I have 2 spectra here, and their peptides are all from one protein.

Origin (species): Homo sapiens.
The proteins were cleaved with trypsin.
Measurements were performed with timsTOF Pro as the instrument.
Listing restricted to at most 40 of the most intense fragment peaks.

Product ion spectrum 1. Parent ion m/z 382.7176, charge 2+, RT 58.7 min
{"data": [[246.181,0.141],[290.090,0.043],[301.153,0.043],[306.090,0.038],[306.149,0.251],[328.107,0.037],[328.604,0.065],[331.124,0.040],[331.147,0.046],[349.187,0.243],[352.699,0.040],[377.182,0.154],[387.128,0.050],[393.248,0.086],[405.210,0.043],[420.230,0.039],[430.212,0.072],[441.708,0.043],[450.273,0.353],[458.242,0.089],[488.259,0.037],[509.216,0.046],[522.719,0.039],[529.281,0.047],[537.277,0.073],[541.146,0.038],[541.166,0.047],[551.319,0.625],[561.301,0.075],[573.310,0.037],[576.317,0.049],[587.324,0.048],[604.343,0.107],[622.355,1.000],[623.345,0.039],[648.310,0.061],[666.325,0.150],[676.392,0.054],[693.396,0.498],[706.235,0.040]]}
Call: AAATGFVK
Conf.: 99%
Lower-ranked matches: -
Fragment assignments:
246.181	y2 +VK
393.248	y3 +F
450.273	y4 +G
551.319	y5 +T
622.355	y6 +A
693.396	y7 +A
604.343	y6-H2O
301.153	int AATG
377.182	int ATGF
405.210	int TGFV

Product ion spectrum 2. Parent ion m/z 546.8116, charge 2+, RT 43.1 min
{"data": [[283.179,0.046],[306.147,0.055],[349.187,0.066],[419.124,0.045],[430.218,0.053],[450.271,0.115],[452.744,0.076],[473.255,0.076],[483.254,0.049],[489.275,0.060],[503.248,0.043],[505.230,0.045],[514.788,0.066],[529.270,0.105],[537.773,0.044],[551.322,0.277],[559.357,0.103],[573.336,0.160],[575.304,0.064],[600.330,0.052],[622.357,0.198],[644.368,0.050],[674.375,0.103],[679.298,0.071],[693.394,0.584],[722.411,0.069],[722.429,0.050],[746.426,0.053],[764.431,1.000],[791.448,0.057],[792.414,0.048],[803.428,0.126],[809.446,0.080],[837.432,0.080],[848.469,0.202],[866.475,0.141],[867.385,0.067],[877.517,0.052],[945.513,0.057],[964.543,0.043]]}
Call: AGSIAAATGFVK
Conf.: 99%
Lower-ranked matches: -
Fragment assignments:
450.271	y4
551.322	y5 +T
622.357	y6 +A
693.394	y7 +A
764.431	y8 +A
877.517	y9 +I
964.543	y10 +S
746.426	y8-H2O
306.147	int TGF

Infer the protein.
Alpha-synuclein (SNCA, P37840).

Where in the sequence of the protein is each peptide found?
AGSIAAATGFVK (85-96), AAATGFVK (89-96).

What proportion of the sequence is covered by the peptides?
A total of 12 of 140 residues (9%).